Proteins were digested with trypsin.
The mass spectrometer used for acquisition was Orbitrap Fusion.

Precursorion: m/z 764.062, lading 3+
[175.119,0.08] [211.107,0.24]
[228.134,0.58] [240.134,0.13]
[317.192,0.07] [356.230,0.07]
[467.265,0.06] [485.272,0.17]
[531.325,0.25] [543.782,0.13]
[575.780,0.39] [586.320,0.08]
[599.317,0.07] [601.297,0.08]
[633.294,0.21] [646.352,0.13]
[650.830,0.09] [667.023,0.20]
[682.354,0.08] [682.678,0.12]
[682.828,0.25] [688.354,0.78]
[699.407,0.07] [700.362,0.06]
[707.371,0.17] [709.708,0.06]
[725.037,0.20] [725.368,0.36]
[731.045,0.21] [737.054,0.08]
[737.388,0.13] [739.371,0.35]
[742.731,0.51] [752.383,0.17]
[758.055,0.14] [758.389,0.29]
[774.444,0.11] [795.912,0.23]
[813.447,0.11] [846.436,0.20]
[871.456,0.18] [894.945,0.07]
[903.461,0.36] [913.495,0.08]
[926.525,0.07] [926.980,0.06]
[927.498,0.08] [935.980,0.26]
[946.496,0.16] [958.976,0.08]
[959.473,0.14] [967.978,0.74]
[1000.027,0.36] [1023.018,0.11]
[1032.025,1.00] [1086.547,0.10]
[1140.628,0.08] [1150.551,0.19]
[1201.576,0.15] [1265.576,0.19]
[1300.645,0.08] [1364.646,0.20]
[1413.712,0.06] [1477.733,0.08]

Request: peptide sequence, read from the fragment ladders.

Precursor m/z 764.062, charge 3+, neutral mass 2289.164 Da.

For the y series, read from the C-terminus and start from water plus a proton (19.018):
y1 175.119: +156.101 = R
y3 317.192: +142.073 = maybe A + A
y5 531.325: +214.133 = a gap consistent with L/I + T
y6 646.352: +115.027 = D
y7 774.444: +128.092 = K
y9 946.496: +172.052 = a gap consistent with D + G
y11 1150.551: +204.055 = a gap consistent with C + T, or G + M(+15.99)
y12 1265.576: +115.025 = D
y13 1364.646: +99.070 = V
y14 1477.733: +113.087 = L/I
Difference between MH+ and the last y ion: 812.44 = residues left unassigned

b ladder from the N-terminus, baseline proton = 1.007:
b2 228.134: +227.127 = a gap consistent with A + R, or L/I + N, or Q + V
b3 356.230: +128.096 = K
b4 485.272: +129.042 = E
b5 599.317: +114.045 = N
b6 700.362: +101.045 = T
b7 813.447: +113.085 = L/I
b8 926.525: +113.078 = L/I
b10 1140.628: +214.103 = a gap consistent with D + V

These steps get as far as [227.127 Da]KENTLLVD[204.055 Da][172.052 Da]KD[214.133 Da][142.073 Da]R, leaving the gaps open. Leu and Ile weigh the same, so both are written L.

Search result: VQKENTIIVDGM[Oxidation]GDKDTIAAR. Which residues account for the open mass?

227.127 Da is VQ, whose residues add up to 227.127.
204.055 Da is GM[Oxidation], whose residues add up to 204.057.
172.052 Da is GD, whose residues add up to 172.048.
214.133 Da is TI, whose residues add up to 214.132.
142.073 Da is AA, whose residues add up to 142.074.
Total: 2289.163 Da calculated, 2289.164 Da from the precursor.

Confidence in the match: 0.99
Interpreted peaks: 1032.025 is y19++, 688.354 is y19+++, 967.978 is y18++, 228.134 is b2, 742.731 is parent-CH4SO+++, 575.780 is y11++, 903.461 is y17++, 1000.027 is y19-CH4SO++, 739.371 is y14++, 758.389 is parent-NH3+++, 935.980 is y18-CH4SO++, 531.325 is y5, 682.828 is y13++, 211.107 is b2-NH3, 795.912 is y15++, 633.294 is y12++, 1364.646 is y13, 846.436 is y16++, 1265.576 is y12, 1150.551 is y11, 871.456 is y8-H2O, 707.371 is y14-CH4SO++, 485.272 is b4, 946.496 is y9, 1201.576 is y12-CH4SO, 959.473 is y18-NH3++, 758.055 is parent-H2O+++, 543.782 is y11-CH4SO++, 646.352 is y6, 813.447 is b7, 774.444 is y7, 1023.018 is b19++, 1086.547 is y11-CH4SO, 650.830 is y13-CH4SO++, 1477.733 is y14, 601.297 is y12-CH4SO++, 175.119 is y1, 682.354 is b6-H2O, 1300.645 is y13-CH4SO, 1140.628 is b10, 958.976 is y18-H2O++, 356.230 is b3, 599.317 is b5, 926.525 is b8, 894.945 is y17-NH3++, 317.192 is y3, 467.265 is b4-H2O, 700.362 is b6